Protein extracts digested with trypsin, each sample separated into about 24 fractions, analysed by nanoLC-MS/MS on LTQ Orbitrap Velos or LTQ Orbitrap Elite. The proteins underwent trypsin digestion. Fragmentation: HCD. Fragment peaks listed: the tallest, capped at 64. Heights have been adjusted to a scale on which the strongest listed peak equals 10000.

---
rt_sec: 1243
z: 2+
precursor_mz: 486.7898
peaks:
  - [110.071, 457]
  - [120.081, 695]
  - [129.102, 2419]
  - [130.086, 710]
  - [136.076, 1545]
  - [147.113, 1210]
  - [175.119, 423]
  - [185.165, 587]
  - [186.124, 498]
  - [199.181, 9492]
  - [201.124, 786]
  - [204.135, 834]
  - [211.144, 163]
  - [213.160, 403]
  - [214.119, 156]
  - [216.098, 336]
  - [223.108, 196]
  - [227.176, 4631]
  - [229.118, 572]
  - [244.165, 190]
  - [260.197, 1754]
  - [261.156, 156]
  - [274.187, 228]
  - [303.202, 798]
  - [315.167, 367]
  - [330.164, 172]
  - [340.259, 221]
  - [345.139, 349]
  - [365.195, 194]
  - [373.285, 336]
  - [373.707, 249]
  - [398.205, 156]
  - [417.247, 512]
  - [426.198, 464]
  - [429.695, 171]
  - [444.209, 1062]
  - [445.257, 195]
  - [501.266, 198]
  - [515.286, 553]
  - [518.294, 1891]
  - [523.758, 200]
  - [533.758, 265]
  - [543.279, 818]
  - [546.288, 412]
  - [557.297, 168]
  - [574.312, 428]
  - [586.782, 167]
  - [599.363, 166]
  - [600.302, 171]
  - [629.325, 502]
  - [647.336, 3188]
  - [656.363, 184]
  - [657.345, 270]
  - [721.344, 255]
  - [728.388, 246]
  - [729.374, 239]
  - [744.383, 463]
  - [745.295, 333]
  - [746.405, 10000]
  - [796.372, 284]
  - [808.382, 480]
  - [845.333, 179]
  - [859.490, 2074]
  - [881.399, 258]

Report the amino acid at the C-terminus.
Lysine, symbol K.

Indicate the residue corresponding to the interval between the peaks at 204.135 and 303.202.
The two peaks differ by 99.067; this matches valine (V), residue mass 99.068.

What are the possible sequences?
IIVETNVGK (prob. 0.99)

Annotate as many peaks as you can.
129.10: y1-H2O
130.09: y1-NH3
147.11: y1
185.17: int. IV-CO
186.12: y2-H2O
199.18: a2
201.12: int. VE-CO
204.14: y2
213.16: int. IV
214.12: int. NV
216.10: int. TN
227.18: b2
229.12: int. VE
303.20: y3
315.17: y6-H2O++
330.16: int. VET
345.14: int. ETN
365.20: y7-NH3++
373.71: y7++
417.25: y4
444.21: int. VETN
501.27: y5-NH3
518.29: y5
629.33: y6-H2O
647.34: y6
729.37: y7-NH3
746.41: y7
859.49: y8

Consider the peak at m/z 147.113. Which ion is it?
m/z 147.113 is due to y1, that is, the last residue (K), charge 1+.

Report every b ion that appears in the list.
b2.

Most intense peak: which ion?
Identity of m/z 746.405: y7 - the last 7 residues (VETNVGK), charge 1+.